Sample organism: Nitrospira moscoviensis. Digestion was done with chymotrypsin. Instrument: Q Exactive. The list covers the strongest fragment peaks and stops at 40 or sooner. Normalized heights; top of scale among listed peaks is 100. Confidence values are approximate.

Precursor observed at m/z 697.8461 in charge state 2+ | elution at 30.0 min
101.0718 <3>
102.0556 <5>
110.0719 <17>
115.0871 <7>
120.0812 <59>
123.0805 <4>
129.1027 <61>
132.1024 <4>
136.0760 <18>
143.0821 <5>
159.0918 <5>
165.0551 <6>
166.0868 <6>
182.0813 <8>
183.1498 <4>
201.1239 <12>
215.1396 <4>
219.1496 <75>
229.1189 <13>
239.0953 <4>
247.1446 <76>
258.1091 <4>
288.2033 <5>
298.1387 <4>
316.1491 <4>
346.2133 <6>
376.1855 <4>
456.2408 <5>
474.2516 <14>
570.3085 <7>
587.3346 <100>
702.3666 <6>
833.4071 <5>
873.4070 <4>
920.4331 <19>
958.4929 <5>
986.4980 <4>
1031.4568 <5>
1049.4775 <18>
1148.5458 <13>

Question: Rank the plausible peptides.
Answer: VFVESMDPAMRL
P(correct): 99%
Next best: none found

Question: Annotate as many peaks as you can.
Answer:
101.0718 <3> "?"
102.0556 <5> "immonium E"
110.0719 <17> "?"
115.0871 <7> "?"
120.0812 <59> "immonium F"
123.0805 <4> "?"
129.1027 <61> "?"
132.1024 <4> "y(1)"
136.0760 <18> "?"
143.0821 <5> "?"
159.0918 <5> "?"
165.0551 <6> "?"
166.0868 <6> "?"
182.0813 <8> "?"
183.1498 <4> "?"
201.1239 <12> "int VE-CO"
215.1396 <4> "?"
219.1496 <75> "a(2)"
229.1189 <13> "int VE"
239.0953 <4> "?"
247.1446 <76> "b(2)"
258.1091 <4> "?"
288.2033 <5> "y(2)"
298.1387 <4> "int VES-H2O"
316.1491 <4> "int VES"
346.2133 <6> "b(3)"
376.1855 <4> "int FVE"
456.2408 <5> "int PAMR"
474.2516 <14> "?"
570.3085 <7> "y(5)-NH3"
587.3346 <100> "y(5)"
702.3666 <6> "y(6)"
833.4071 <5> "y(7)"
873.4070 <4> "?"
920.4331 <19> "y(8)"
958.4929 <5> "?"
986.4980 <4> "?"
1031.4568 <5> "?"
1049.4775 <18> "y(9)"
1148.5458 <13> "y(10)"

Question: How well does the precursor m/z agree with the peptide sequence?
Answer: The computed m/z is 697.8440; the error is therefore +3.0 ppm.

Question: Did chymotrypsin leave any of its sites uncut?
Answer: 1, namely after F2.